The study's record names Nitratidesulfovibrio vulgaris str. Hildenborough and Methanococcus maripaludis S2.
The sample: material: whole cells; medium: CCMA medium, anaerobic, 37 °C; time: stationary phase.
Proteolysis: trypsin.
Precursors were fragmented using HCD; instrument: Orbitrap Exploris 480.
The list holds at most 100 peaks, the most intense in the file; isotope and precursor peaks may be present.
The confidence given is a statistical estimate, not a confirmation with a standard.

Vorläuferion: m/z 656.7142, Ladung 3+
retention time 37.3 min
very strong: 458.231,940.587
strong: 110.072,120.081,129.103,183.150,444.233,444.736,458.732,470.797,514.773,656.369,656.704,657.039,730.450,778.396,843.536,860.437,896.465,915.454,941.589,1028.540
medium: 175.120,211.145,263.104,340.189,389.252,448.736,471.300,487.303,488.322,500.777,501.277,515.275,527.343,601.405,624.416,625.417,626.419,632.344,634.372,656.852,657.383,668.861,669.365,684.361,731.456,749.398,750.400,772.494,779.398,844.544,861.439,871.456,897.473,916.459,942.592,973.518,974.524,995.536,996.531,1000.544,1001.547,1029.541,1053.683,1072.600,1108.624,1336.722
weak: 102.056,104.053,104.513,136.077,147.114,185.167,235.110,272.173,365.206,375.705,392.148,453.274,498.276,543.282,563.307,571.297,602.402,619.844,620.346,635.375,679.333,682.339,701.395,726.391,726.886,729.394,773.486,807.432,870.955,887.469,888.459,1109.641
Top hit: LMDRYVHLPLELVTLR
Est. probability: 0.99
Mods: none
Chemical formula: C90H150N24O23S
Error: +9.2 ppm
Cleavages seen: 9 of 15
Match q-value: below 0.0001
Protein: ATP-dependent 6-phosphofructokinase (pfkA, Q72AD6)
Species: Nitratidesulfovibrio vulgaris
Measured neutral mass: 1967.121 Da
Residues the ladder does not order: L1-V6, T14-L15
Annotated peaks: y1 at 175.12; y3 at 389.25; y4 at 488.32; y5 at 601.41; y6 at 730.45; y7 at 843.54; y8 at 940.59; y8^2+ at 470.80; y9^2+ at 527.34; b6 at 778.40; b7 at 915.45; b7^2+ at 458.23; b8 at 1028.54; b8^2+ at 514.77; b10^2+ at 619.84; b11^2+ at 684.36; a6 at 750.40; a8 at 1000.54; int(LP-CO) at 183.15; int(LP) at 211.15; int(PLE) at 340.19; int(LPLE) at 453.27; imm E at 102.06; imm M at 104.05; imm H at 110.07; imm Y at 136.08; b7^2+ M+1 at 458.73; y8^2+ M+1 at 471.30; b8^2+ M+1 at 515.28; b10^2+ M+1 at 620.35; y6 M+1 at 731.46; b6 M+1 at 779.40; y7 M+1 at 844.54; b7 M+1 at 916.46; y8 M+1 at 941.59; y8 M+2 at 942.59; a8 M+1 at 1001.55; b8 M+1 at 1029.54